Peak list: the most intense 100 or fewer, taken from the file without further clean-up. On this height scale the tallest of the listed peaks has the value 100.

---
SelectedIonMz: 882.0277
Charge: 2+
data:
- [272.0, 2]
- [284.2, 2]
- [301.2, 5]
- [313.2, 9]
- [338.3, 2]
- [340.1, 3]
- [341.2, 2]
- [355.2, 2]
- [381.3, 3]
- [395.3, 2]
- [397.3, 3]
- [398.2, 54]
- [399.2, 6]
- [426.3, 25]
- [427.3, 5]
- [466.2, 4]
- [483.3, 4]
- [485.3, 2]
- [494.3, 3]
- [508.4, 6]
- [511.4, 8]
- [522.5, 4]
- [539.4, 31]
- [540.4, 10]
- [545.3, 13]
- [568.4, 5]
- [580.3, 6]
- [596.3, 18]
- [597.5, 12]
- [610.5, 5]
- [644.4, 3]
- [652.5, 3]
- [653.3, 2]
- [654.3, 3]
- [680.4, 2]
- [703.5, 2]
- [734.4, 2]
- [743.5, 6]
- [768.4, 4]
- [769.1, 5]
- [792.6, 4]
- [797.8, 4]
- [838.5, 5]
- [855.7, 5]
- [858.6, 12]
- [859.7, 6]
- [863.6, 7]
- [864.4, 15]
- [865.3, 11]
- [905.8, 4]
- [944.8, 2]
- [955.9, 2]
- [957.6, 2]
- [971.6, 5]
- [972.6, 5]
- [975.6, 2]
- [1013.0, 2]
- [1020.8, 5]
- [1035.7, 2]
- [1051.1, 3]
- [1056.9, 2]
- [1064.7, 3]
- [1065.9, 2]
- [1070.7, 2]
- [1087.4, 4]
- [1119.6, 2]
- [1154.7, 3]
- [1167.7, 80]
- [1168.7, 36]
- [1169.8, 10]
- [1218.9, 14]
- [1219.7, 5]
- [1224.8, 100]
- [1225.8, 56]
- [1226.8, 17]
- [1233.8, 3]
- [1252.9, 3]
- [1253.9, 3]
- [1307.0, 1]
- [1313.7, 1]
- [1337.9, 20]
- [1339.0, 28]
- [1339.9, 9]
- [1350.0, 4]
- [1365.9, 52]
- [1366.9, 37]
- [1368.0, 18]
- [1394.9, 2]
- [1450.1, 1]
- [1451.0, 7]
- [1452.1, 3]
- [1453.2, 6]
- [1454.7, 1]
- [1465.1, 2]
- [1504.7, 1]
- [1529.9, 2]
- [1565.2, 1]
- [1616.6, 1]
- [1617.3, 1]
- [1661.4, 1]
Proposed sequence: IAQIIGPVLDVVFPPGK
Assignment confidence: near certain, 99%
Competing matches: -
Chemical formula: C85H139N19O21 | Precursor error: +0.9 ppm | Backbone bonds with an ion: 12 of 16 | Precursor neutral mass: 1762.041 Da | Specificity: one end was not made by the enzyme | Residues whose order the peaks leave open: I1-Q3, P15-K17
Interpreted peaks: 301.2 -> y3; 398.2 -> y4; 545.3 -> y5; 644.4 -> y6; 743.5 -> y7; 858.6 -> y8; 971.6 -> y9; 1070.7 -> y10; 1167.7 -> y11; 1224.8 -> y12; 1337.9 -> y13; 1451.0 -> y14; 313.2 -> b3; 426.3 -> b4; 539.4 -> b5; 596.3 -> b6; 792.6 -> b8; 905.8 -> b9; 1020.8 -> b10; 1119.6 -> b11; 1218.9 -> b12; 1365.9 -> b13; 284.2 -> y3-NH3; 381.3 -> y4-NH3; 522.5 -> b5-NH3; 511.4 -> a5; 568.4 -> a6; 399.2 -> y4 M+1; 427.3 -> b4 M+1; 540.4 -> b5 M+1; 859.7 -> y8 M+1; 1168.7 -> y11 M+1; 1219.7 -> b12 M+1; 1225.8 -> y12 M+1; 1366.9 -> b13 M+1; 1452.1 -> y14 M+1

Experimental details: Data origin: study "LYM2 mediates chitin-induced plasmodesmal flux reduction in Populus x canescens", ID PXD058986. Species: Populus tremula x Populus alba. The protease used was trypsin. Data were collected on LTQ Orbitrap Velos. The fragment scans are low resolution (about ±0.5 m/z).